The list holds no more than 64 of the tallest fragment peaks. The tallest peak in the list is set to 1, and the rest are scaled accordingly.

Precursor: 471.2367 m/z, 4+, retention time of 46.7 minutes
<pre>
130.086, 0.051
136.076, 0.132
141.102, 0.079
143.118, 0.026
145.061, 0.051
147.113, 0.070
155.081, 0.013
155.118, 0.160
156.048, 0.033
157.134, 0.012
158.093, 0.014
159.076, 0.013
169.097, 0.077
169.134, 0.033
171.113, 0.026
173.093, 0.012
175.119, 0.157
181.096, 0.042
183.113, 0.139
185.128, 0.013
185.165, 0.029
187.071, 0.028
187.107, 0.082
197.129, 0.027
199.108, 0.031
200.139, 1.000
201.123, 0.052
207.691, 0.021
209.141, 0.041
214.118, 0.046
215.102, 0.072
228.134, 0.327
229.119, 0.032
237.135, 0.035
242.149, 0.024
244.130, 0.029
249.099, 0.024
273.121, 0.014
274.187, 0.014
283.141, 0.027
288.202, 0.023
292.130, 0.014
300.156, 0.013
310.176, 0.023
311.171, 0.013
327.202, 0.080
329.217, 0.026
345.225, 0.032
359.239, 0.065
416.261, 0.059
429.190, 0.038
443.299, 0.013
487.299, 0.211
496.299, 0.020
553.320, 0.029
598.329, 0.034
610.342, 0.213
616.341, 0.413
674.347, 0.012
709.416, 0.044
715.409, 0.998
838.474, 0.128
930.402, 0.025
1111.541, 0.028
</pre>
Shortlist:
  SGVYQHVSGEQ[Deamidated]VGGHAIR (70%)
  SGVYQHVSGEQVGGHAIR as its M+1 isotope (5%)
  SGVYQ[Deamidated]HVSGEQVGGHAIR (5%)
Protein's organism: Taeniopygia guttata
Interpreted peaks (best match): 175.12 (y1); 288.20 (y2); 359.24 (y3); 496.30 (y4); 553.32 (y5); 610.34 (y6); 709.42 (y7); 1111.54 (y11); 674.35 (y13²⁺); 145.06 (b2); 244.13 (b3); 158.09 (y1-NH3); 136.08 (Imm-Y)

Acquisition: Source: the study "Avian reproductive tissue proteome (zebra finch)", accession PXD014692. Species: Taeniopygia guttata. Experimental condition: run type: fraction series; extract: RIPA buffer protein extract, SDS-PAGE in-gel tryptic digest. Protease for the digest: trypsin. Acquisition: HCD on Q Exactive.